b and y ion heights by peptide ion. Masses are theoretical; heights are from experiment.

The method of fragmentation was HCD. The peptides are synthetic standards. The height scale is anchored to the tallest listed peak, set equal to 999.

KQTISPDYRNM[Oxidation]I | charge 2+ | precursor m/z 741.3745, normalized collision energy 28
peak 257.161 I=278 [b2+]
peak 358.208 I=166 [b3+]
peak 471.293 I=222 [b4+]
peak 558.325 I=166 [b5+]
peak 675.827 I=111 [b11++]
peak 677.327 I=111 [y11++]
peak 712.345 I=721 [y5+]
peak 770.404 I=278 [b7+]
peak 924.424 I=888 [y7+]
peak 1011.456 I=999 [y8+]
peak 1124.541 I=444 [y9+]
peak 1225.588 I=943 [y10+]
peak 1353.647 I=278 [y11+]

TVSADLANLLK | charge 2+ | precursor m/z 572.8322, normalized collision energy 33
peak 147.113 I=50 [y1+]
peak 201.123 I=320 [b2+]
peak 260.197 I=40 [y2+]
peak 288.155 I=40 [b3+]
peak 336.226 I=20 [y6++]
peak 359.193 I=20 [b4+]
peak 373.281 I=40 [y3+]
peak 487.324 I=80 [y4+]
peak 558.361 I=110 [y5+]
peak 671.445 I=120 [y6+]
peak 786.472 I=190 [y7+]
peak 857.509 I=120 [y8+]
peak 944.541 I=999 [y9+]

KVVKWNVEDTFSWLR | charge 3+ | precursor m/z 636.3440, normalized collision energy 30
peak 175.119 I=225 [y1+]
peak 228.171 I=211 [b2+]
peak 288.203 I=113 [y2+]
peak 321.210 I=28 [b5++]
peak 327.239 I=352 [b3+]
peak 354.695 I=56 [y5++]
peak 378.232 I=28 [b6++]
peak 427.766 I=98 [b7++]
peak 455.334 I=70 [b4+]
peak 474.282 I=281 [y3+]
peak 492.287 I=155 [b8++]
peak 549.801 I=267 [b9++]
peak 561.314 I=999 [y4+]
peak 600.325 I=113 [b10++]
peak 641.413 I=42 [b5+]
peak 673.859 I=42 [b11++]
peak 708.383 I=647 [y5+]
peak 717.375 I=14 [b12++]
peak 726.849 I=28 [y11++]
peak 755.456 I=98 [b6+]
peak 790.896 I=239 [y12++]
peak 809.430 I=535 [y6+]
peak 840.431 I=394 [y13++]
peak 854.525 I=84 [b7+]
peak 889.965 I=281 [y14++]
peak 924.457 I=816 [y7+]
peak 983.567 I=42 [b8+]
peak 1053.500 I=619 [y8+]
peak 1098.594 I=42 [b9+]
peak 1152.568 I=98 [y9+]
peak 1199.642 I=42 [b10+]
peak 1266.611 I=84 [y10+]
peak 1452.691 I=56 [y11+]

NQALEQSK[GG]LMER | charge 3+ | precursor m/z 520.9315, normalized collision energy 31
peak 175.119 I=310 [y1+]
peak 243.109 I=450 [b2+]
peak 274.647 I=20 [y4++]
peak 304.162 I=270 [y2+]
peak 314.146 I=200 [b3+]
peak 395.716 I=120 [y5++]
peak 427.230 I=40 [b4+]
peak 435.202 I=679 [y3+]
peak 439.232 I=160 [y6++]
peak 503.261 I=120 [y7++]
peak 548.286 I=999 [y4+]
peak 556.273 I=60 [b5+]
peak 567.782 I=210 [y8++]
peak 624.324 I=320 [y9++]
peak 659.843 I=230 [y10++]
peak 684.331 I=40 [b6+]
peak 771.363 I=30 [b7+]
peak 790.424 I=220 [y5+]
peak 877.456 I=450 [y6+]
peak 1005.515 I=210 [y7+]
peak 1134.557 I=160 [y8+]

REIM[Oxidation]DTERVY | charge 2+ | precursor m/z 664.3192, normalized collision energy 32
peak 182.081 I=190 [y1+]
peak 281.150 I=110 [y2+]
peak 286.151 I=120 [b2+]
peak 381.676 I=20 [b6++]
peak 399.235 I=100 [b3+]
peak 437.251 I=300 [y3+]
peak 524.248 I=579 [b8++]
peak 546.270 I=80 [b4+]
peak 566.293 I=110 [y4+]
peak 573.782 I=120 [b9++]
peak 661.297 I=380 [b5+]
peak 667.341 I=999 [y5+]
peak 762.345 I=70 [b6+]
peak 782.368 I=80 [y6+]
peak 891.388 I=80 [b7+]
peak 929.403 I=20 [y7+]
peak 1042.487 I=30 [y8+]
peak 1171.530 I=40 [y9+]